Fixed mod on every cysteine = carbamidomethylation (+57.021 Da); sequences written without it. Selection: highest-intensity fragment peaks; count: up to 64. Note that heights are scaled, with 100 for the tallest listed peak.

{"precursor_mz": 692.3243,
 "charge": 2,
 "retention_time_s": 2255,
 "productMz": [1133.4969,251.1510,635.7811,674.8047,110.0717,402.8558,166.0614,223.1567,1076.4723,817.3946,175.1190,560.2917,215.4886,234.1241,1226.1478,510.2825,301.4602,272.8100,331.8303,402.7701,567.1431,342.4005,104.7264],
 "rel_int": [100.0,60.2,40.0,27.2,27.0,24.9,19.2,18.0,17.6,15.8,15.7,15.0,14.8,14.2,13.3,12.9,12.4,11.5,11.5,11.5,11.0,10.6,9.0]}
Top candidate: LHGSGDQEAWQR - secure
Modifications: none
Elemental formula: C58H86N20O20
Precursor mass error: +1.0 ppm
Explained intensity: 60%
Bonds covered: 6 of 11
Annotated peaks:
- y(1), 175.1190
- y(4), 560.2917
- y(6), 817.3946
- y(9), 1076.4723
- y(10), 1133.4969
- y(11)^2, 635.7811
- b(2), 251.1510
- a(2), 223.1567
- Imm-H, 110.0717

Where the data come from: Source organism: Sus scrofa domesticus. Proteins were cut into peptides with trypsin. Spectra were acquired by HCD fragmentation; the instrument was Q Exactive HF.